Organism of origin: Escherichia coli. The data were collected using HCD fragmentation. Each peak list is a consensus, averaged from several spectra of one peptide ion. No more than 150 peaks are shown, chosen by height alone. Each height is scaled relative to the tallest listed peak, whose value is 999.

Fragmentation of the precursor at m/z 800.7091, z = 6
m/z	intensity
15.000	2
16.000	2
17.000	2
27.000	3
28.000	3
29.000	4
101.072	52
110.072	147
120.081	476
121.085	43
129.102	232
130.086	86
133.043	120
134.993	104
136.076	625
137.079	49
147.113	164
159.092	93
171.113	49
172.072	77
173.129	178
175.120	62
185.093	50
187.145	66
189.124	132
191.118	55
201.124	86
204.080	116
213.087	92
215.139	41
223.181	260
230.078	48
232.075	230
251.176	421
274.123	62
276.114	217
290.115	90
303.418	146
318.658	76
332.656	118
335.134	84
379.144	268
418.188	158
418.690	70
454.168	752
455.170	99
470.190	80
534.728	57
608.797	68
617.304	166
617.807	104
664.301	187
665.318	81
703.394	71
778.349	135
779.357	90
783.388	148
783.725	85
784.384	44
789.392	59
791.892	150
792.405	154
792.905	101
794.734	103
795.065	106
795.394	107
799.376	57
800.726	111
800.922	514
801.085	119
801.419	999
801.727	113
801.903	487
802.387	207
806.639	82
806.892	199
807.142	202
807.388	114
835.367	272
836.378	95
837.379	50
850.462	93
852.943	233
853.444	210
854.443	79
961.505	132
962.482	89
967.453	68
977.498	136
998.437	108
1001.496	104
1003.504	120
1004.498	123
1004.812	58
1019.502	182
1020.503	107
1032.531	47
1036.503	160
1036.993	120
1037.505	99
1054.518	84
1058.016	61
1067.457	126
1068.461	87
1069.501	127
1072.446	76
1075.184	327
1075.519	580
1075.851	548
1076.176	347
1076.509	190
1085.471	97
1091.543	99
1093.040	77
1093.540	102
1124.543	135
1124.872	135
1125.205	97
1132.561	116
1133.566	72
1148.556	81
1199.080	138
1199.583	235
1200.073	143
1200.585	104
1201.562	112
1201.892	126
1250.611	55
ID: HSDNPLNGYSIC[+57.0215]AFPDAADKQTPDIGYM[+15.9949]PGHLTWYFGEELKK (90%)
Elemental formula: C216H312N54O67S2 | Calculated monoisotopic mass: 4798.2108 Da | Explained intensity: 53% | Cleavages seen: 16 of 41 | Order not fixed by the main ion series: H1-N4, I11-F14, P15-D16, A17-T22, P23-D24, G26-M28, P29-Y35, G37-K41
Peak identities:
ion	m/z
y1	147.113
y6	703.394
y7	850.462
y14++	852.943
y17++	1036.503
y18++	1093.040
y20++	1199.080
y26+++	1004.498
y28+++	1075.184
b4	454.168
b5++	276.114
b6	664.301
b6++	332.656
b7	778.349
b8	835.367
b8++	418.188
b9	998.437
b10	1085.471
y1-H2O	129.102
y1-NH3	130.086
b10-H2O	1067.457
b10-NH3++	534.728
internal IG	171.113
internal NG	172.072
internal SI-CO	173.129
internal PD-CO	185.093
internal LT-CO	187.145
internal SI	201.124
internal C[+57.0215]A-CO	204.080
internal PD	213.087
internal LT	215.139
internal DN	230.078
internal C[+57.0215]A	232.075
internal IC[+57.0215]	274.123
internal NGY	335.134
internal C[+57.0215]AF	379.144
internal PDAAD	470.190
imm(Q)	101.072
imm(H)	110.072
imm(F)	120.081
imm(C(cam))	133.043
imm(Y)	136.076
imm(W)	159.092
imm(F) isotope	121.085
imm(Y) isotope	137.079
b8++ isotope	418.690
b4 isotope	455.170
b7 isotope	779.357
b8 isotope	836.378
b8 2nd isotope	837.379
y14++ isotope	853.444
y17++ isotope	1036.993
y17++ 2nd isotope	1037.505
b10-H2O isotope	1068.461
y28+++ isotope	1075.519
y28+++ 2nd isotope	1075.851
y28+++ 3rd isotope	1076.176
y18++ isotope	1093.540
y20++ isotope	1199.583
y20++ 2nd isotope	1200.073
y20++ 3rd isotope	1200.585